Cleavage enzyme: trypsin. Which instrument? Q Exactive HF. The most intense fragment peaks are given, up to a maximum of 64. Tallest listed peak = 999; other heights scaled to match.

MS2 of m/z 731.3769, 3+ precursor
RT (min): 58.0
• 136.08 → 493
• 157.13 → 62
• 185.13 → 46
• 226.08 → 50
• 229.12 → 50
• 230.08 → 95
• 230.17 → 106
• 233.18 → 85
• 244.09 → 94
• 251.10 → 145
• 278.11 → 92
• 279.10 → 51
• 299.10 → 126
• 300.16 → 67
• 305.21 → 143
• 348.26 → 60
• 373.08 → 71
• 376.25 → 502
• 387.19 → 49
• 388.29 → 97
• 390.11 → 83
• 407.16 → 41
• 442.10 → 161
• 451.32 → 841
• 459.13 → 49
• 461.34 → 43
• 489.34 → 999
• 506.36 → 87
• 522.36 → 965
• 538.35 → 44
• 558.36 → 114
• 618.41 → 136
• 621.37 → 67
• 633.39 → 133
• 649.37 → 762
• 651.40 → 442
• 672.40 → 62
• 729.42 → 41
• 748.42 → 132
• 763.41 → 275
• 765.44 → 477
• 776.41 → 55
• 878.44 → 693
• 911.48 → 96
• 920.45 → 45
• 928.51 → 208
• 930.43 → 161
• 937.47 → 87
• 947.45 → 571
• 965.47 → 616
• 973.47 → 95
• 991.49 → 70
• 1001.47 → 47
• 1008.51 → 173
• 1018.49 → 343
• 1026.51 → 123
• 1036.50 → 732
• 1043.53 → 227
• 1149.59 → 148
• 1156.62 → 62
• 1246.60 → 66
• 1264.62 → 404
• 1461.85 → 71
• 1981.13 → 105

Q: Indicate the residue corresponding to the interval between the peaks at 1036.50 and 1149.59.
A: The spacing of 113.09 matches leucine or isoleucine (L/I), whose residue mass is 113.08.

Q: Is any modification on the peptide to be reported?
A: Yes, the peptide is modified: a TMTpro tag on the N-terminus, carbamidomethylation on C3 and a TMTpro tag on K14.

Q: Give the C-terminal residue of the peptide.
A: Residue: lysine (K).

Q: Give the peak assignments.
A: 136.08 is imm Y, 157.13 is int(AL-CO), 185.13 is int(AL), 226.08 is int(NE-H2O), 229.12 is int(LD), 230.08 is int(ND), 244.09 is int(NE), 251.10 is int(DY-CO), 278.11 is int(YN), 279.10 is int(DY), 300.16 is int(ALD), 305.21 is tag ion, 348.26 is a(1), 376.25 is b(1), 387.19 is int(DSAL), 390.11 is int(C(cam)ND), 407.16 is int(YNE), 451.32 is y(1), 461.34 is a(2), 489.34 is b(2), 522.36 is y(2), 621.37 is a(3), 633.39 is y(3)-H2O, 649.37 is b(3), 651.40 is y(3), 748.42 is y(4)-NH3, 763.41 is b(4), 765.44 is y(4), 878.44 is b(5), 911.48 is y(5)-NH3, 928.51 is y(5), 937.47 is a(6), 947.45 is b(6)-H2O, 965.47 is b(6), 1008.51 is a(7), 1018.49 is b(7)-H2O, 1026.51 is y(6)-NH3, 1036.50 is b(7), 1043.53 is y(6), 1149.59 is b(8), 1156.62 is y(7), 1246.60 is b(9)-H2O, 1264.62 is b(9)

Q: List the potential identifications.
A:
1) (tmtpro)-ALC(cam)NDSALDYNEAK(tmtpro), 0.99

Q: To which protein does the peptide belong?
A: Sarcoplasmic/endoplasmic reticulum calcium ATPase 2 (Atp2a2, P11507), residues 418 to 431; number of other genes with the same peptide: 2.

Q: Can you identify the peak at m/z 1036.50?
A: m/z 1036.50 is b(7): the first 7 residues (ALCNDSA), charge 1+.

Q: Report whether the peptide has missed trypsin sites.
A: It has none.

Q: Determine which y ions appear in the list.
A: y1, y2, y3, y4, y5, y6 and y7.